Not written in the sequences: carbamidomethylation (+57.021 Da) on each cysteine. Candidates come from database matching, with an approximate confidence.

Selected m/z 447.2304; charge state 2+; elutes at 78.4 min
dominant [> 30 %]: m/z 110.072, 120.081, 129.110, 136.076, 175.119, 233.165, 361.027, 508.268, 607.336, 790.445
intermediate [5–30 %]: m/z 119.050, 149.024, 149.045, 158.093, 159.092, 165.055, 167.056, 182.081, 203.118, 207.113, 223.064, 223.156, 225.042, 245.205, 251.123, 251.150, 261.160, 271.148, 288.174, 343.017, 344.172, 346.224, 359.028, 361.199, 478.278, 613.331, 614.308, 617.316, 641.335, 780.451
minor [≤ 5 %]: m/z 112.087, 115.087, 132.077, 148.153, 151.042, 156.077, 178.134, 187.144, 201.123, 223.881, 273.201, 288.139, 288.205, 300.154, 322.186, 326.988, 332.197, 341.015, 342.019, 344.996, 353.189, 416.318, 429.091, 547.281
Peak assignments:
y1+ +Y 182.08
b2+ +HL 251.15
b4+ +LN 478.28
b5+ +Y 641.34
b3-H2O+ 346.22
a2+ 223.16
Imm-H 110.07
Imm-Y 136.08
Plausible peptides:
1. HLLNYAY [about even, 40%]
Precursor neutral mass: 892.446 Da

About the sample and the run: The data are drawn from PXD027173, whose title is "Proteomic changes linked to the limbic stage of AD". The sample was sourced from Homo sapiens. Sample conditions: material: brain tissue, entorhinal cortex; clinical group: Alzheimer's disease (Braak stage III-IV); extract: NAS-d3 chemical acetylation, unenriched peptides (global proteome and acetylome). Peptides were produced with trypsin as the protease. MS/MS on Q Exactive HF, fragmentation by HCD.